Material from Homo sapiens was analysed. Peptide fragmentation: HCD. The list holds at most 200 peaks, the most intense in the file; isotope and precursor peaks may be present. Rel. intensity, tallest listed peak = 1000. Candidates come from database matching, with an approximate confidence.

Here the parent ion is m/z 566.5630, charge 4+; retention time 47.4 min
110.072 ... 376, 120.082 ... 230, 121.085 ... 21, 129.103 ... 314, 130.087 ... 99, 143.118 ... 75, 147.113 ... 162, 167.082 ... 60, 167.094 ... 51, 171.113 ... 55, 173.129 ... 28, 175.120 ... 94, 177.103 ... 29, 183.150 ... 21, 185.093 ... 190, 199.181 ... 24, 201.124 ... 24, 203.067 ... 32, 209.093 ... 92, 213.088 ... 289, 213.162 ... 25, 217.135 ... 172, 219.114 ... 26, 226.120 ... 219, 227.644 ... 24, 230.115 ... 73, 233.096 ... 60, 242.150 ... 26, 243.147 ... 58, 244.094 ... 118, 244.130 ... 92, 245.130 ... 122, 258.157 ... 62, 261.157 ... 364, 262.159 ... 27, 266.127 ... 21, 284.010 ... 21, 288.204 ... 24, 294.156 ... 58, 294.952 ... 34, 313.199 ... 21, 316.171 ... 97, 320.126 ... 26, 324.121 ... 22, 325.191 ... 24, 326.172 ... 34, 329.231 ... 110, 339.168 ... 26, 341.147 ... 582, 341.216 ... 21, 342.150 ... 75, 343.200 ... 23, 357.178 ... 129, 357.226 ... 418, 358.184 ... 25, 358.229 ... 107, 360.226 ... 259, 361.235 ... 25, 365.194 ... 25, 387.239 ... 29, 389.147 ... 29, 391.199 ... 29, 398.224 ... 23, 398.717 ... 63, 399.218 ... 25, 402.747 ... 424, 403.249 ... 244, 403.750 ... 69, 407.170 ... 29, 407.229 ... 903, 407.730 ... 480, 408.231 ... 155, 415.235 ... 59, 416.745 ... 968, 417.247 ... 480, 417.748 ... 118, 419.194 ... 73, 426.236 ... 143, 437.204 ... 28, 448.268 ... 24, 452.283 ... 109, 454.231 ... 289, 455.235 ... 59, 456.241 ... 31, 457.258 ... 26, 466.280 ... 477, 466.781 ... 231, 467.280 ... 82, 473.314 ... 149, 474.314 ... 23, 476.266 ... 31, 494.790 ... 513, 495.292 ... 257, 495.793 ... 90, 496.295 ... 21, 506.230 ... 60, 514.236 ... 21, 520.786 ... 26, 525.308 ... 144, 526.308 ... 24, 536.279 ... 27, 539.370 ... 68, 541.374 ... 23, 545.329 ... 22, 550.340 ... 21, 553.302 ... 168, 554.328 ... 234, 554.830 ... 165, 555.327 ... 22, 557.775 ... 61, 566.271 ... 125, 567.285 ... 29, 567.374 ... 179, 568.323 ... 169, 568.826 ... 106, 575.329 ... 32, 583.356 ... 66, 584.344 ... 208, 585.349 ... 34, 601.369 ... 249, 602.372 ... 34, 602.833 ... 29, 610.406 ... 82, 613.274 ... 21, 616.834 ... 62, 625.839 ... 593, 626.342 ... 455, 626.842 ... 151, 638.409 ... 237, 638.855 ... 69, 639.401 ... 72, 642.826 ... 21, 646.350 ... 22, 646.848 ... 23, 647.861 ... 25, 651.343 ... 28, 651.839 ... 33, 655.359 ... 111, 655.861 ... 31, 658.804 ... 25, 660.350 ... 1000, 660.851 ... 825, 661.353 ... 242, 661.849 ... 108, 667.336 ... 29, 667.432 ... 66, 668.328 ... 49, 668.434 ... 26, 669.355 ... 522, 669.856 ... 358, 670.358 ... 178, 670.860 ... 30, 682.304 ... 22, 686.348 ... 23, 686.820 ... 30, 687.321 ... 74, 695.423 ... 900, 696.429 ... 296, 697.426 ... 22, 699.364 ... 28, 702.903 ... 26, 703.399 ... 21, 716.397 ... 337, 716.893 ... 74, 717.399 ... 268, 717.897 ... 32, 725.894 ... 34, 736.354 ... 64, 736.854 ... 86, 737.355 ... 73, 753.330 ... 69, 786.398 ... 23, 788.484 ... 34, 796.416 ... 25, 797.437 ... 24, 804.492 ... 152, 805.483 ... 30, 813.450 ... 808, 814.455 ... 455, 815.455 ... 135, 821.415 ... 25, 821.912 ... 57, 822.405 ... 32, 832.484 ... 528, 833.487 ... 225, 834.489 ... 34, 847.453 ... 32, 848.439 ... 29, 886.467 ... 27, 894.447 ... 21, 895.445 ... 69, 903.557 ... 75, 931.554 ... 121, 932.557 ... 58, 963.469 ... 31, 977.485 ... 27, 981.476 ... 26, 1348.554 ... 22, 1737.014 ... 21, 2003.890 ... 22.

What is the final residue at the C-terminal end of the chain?
Lysine, i.e. K.

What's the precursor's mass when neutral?
The value is 2262.223 Da, the product of (m/z − 1.00728) and 4.

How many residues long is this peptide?
The peptide has 21 residues.

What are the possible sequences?
RTVPLAGHVGFDSLPDQLVNK, probability 99%

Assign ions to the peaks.
660.350 [b13-H2O++]; 416.745 [b8++]; 407.229 [y7++]; 695.423 [b7]; 660.851 [b13-H2O++ 13C]; 813.450 [y7]; 625.839 [b12++]; 341.147 [internal PDQ]; 832.484 [b8]; 669.355 [b13++]; 494.790 [b10++]; 407.730 [y7++ 13C]; 417.247 [b8++ 13C]; 466.280 [b9++]; 814.455 [y7 13C]; 626.342 [b12++ 13C]; 357.226 [b3]; 110.072 [imm H]; 261.157 [y2]; 669.856 [b13++ 13C]; 716.397 [y6]; 129.103 [y1-H2O]; 696.429 [b7 13C]; 213.088 [internal PD]; 454.231 [internal LPDQ]; 717.399 [y6 13C]; 360.226 [y3]; 495.292 [b10++ 13C]; 601.369 [y5]; 661.353 [b13-H2O++ 13C2]; 466.781 [b9++ 13C]; 120.082 [imm F]; 833.487 [b8 13C]; 584.344 [y5-NH3]; 185.093 [internal PD-CO]; 670.358 [b13++ 13C2]; 568.323 [b11++]; 553.302 [internal PDQLV]; 147.113 [y1]; 408.231 [y7++ 13C2]; 804.492 [a8]; 626.842 [b12++ 13C2]; 473.314 [y4]; 815.455 [y7 13C2]; 357.178 [internal DQL]; 931.554 [b9]; 244.094 [internal DQ]; 417.748 [b8++ 13C2]; 329.231 [a3]; 661.849 [b13-H2O++ 13C3]; 358.229 [b3 13C]; 568.826 [b11++ 13C]; 130.087 [y1-NH3]; 244.130 [y2-NH3]; 495.793 [b10++ 13C2]; 467.280 [b9++ 13C2]; 903.557 [a9]; 342.150 [internal PDQ 13C]; 419.194 [internal VGFD]; 667.432 [a7]; 398.717 [y7-NH3++]; 616.834 [b12-H2O++]; 258.157 [b2]; 455.235 [internal LPDQ 13C]; 243.147 [y2-H2O]; 294.156 [internal GHV]; 932.557 [b9 13C]; 725.894 [b14++]; 585.349 [y5-NH3 13C]; 326.172 [internal LPD]; 602.372 [y5 13C]; 834.489 [b8 13C2]; 575.329 [internal PLAGHV]; 203.067 [internal DS]; 476.266 [internal PLAGH]; 456.241 [internal LPDQ 13C2]; 670.860 [b13++ 13C3]; 699.364 [y6-NH3]; 173.129 [internal TV-CO]; 262.159 [y2 13C]; 242.150 [internal QL]; 320.126 [internal GFD]; 668.434 [a7 13C]; 358.184 [internal DQL 13C]; 796.416 [y7-NH3]; 399.218 [y7-NH3++ 13C]; 365.194 [internal AGHV]; 213.162 [internal LV]; 201.124 [internal TV]; 227.644 [b4++]; 343.200 [y3-NH3]; 474.314 [y4 13C]; 398.224 [y7-H2O++]; 697.426 [b7 13C2]; 266.127 [internal AGH]; 121.085 [imm F 13C]; 496.295 [b10++ 13C3]; 550.340 [b5-NH3]